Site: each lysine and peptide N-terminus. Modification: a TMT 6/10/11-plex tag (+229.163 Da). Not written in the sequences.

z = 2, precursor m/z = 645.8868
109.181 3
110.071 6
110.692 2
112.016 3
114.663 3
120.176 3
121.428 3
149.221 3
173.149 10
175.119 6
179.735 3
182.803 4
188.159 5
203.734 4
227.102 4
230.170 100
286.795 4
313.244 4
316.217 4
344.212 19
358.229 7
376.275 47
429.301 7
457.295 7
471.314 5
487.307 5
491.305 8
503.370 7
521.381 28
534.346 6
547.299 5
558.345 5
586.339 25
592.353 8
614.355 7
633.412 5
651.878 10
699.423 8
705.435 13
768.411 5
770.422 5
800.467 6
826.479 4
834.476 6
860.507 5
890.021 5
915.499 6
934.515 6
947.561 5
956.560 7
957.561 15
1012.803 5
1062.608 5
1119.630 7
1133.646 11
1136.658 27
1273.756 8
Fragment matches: 376.275 is y1 | 491.305 is y2 | 592.353 is y3 | 705.435 is y4 | 834.476 is y5 | 947.561 is y6 | 344.212 is b1 | 457.295 is b2 | 586.339 is b3 | 699.423 is b4 | 800.467 is b5 | 915.499 is b6 | 316.217 is a1 | 429.301 is a2 | 558.345 is a3 | 230.170 is tag ion
Likeliest peptide: NLELTDK (0.99)
Formula: C51[13C]8H101N11[15N]2O18
Monoisotopic mass: 1289.7597 Da
Precursor error: -0.5 ppm
Intensity explained: 50%
Protein match: Kinetochore associated 1 (KNTC1, A0A8C0PTK0)
Measured neutral mass: 1289.759 Da

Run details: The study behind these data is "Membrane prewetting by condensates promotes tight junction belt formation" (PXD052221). Biological source: Canis lupus familiaris. Conditions of this sample: strain: MDCK-II. Protease: trypsin. Spectra from Orbitrap Fusion Lumos.